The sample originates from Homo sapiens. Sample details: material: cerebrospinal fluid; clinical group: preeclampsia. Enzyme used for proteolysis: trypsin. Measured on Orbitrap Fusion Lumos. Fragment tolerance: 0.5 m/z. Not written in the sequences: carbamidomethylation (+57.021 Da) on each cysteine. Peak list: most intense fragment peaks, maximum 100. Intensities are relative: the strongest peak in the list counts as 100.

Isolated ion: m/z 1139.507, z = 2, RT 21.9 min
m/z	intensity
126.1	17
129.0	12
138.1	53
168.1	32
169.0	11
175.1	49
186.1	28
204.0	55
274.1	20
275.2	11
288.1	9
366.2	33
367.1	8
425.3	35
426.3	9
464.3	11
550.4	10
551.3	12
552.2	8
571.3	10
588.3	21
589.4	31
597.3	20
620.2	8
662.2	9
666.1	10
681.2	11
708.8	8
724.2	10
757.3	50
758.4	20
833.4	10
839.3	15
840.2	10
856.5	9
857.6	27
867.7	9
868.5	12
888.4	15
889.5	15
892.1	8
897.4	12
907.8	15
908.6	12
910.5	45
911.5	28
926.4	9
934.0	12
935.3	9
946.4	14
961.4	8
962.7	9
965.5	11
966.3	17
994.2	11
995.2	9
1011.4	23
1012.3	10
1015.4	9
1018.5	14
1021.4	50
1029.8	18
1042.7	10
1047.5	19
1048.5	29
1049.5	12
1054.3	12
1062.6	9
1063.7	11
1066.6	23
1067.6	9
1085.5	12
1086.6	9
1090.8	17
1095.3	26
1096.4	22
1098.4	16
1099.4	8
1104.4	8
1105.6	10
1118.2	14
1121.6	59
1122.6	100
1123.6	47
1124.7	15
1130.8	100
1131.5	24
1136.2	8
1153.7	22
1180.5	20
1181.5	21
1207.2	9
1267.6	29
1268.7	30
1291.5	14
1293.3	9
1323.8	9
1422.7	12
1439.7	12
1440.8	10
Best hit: YGKDSCQGDSGGPLVCGDHLR (confident)
Modified residues: only the fixed ones; Chemical formula: C92H144N30O34S2; Intensity explained: 33%; Protein: Kallikrein-6 (KLK6, Q92876); Location: 188-208; Species: Homo sapiens
Labelled peaks: y1 at 175.1; y2 at 288.1; y3 at 425.3; y3 13C at 426.3; b4 at 464.3; b5 at 551.3; y5 at 597.3; y6 at 757.3; y6 13C at 758.4; b7 at 839.3; b7 13C at 840.2; y7 at 856.5; y18^2 at 965.5; b9 at 1011.4; b9 13C at 1012.3; y9-H2O at 1048.5; y9 at 1066.6; y9 13C at 1067.6; b10 at 1098.4; b10 13C at 1099.4; y10-H2O at 1105.6; y10 at 1123.6; y10 13C at 1124.7; precursor-H2O^2 at 1130.8; y11 at 1180.5; y12 at 1267.6; b13-H2O at 1291.5; b14 or y14-NH3 at 1422.7; y14 at 1439.7; y14 13C at 1440.8